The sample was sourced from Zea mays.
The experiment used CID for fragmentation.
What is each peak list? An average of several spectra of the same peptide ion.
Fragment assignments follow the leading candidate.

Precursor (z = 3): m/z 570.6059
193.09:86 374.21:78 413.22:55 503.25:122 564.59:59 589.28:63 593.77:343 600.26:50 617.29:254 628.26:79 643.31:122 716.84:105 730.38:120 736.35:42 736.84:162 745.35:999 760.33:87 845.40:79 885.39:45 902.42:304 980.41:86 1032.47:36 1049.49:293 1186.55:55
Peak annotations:
  374.21 y3 +QAR
  503.25 y4 +E
  617.29 y5 +N
  730.38 y6 +L
  845.40 y7 +D
  902.42 y8 +G
  1049.49 y9 +F
  1186.55 y10 +H
  593.77 y10^2+
  643.31 y11^2+ +V
  716.84 y12^2+ +F
  745.35 y13^2+ +G
  980.41 b9
  600.26 y5-17
  885.39 y8-17
  736.35 y13-18^2+
  736.84 y13-17^2+
  193.09 a2
  564.59 parent-18^3+
Match: GYGFVHFGDLNEQAR
Certainty: confident
Other contenders: none
Molecular formula: C77H108N22O23
Calculated monoisotopic mass: 1708.7958 Da
Residues whose order the peaks leave open: G1-Y2, Q13-R15